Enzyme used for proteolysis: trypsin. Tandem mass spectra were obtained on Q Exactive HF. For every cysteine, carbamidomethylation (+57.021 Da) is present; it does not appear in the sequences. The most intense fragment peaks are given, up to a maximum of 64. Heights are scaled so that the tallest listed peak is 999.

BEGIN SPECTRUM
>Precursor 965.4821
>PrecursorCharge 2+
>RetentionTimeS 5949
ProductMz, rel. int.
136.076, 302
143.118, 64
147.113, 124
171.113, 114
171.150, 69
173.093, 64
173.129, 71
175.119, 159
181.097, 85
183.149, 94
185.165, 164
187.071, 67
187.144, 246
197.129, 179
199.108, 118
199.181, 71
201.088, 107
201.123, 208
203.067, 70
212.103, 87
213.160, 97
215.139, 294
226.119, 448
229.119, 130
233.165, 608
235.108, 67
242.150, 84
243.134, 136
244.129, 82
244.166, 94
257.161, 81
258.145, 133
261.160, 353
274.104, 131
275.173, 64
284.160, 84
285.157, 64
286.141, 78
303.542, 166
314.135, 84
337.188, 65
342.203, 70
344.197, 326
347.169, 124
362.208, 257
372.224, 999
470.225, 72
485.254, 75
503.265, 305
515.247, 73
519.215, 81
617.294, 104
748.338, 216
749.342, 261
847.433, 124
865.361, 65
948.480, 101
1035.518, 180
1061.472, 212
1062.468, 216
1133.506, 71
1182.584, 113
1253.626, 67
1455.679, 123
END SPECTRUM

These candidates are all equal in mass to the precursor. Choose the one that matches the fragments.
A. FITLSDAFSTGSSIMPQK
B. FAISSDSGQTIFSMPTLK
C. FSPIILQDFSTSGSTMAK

A, that is, FITLSDAFSTGSSIMPQK.

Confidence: firm
Fragment matches:
- y1, 147.113
- a2, 233.165
- y2-H2O, 257.161
- y2-NH3, 258.145
- b2, 261.160
- internal SDA, 274.104
- y2, 275.173
- b3-H2O, 344.197
- b3, 362.208
- y3, 372.224
- y4-H2O, 485.254
- y4, 503.265
- y8, 847.433
- y9, 948.480
- y10, 1035.518
- y11, 1182.584
- y12, 1253.626
- y14, 1455.679